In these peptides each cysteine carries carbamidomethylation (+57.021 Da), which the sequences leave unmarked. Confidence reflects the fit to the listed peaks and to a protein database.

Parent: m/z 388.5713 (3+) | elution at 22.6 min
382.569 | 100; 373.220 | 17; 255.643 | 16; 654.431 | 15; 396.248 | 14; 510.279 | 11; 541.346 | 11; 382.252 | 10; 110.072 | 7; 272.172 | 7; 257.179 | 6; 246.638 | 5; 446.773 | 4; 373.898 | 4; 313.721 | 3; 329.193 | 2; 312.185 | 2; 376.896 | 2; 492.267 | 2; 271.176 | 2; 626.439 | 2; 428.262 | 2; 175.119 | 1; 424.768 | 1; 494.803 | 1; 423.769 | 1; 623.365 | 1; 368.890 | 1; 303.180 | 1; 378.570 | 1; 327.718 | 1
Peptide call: SARLLLHTPR
Probability correct: 99%
Modifications: none
Theoretical neutral mass: 1162.6935 Da
Bonds covered: 6 of 9
Neutral mass: 1162.692 Da
Order taken from the database: S1-L4
Ions assigned:
y1 +R: 175.119
y2 +P: 272.172
y3 +T: 373.220
y4 +H: 510.279
y4++: 255.643
y5 +L: 623.365
y5++: 312.185
b4: 428.262
b5 +L: 541.346
b5++: 271.176
b6 +L: 654.431
b6++: 327.718
b7++ +H: 396.248
b8++ +T: 446.773
y4-H2O: 492.267
y4-H2O++: 246.638
y5-H2O++: 303.180
y8-NH3++: 494.803
a6: 626.439
p-H2O+++: 382.569
imm H: 110.072

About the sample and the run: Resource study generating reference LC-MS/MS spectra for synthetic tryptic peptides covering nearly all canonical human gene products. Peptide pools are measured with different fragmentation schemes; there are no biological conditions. Conditions of this sample: run type: standard. Fragmentation: HCD. The sample consists of synthetic peptides.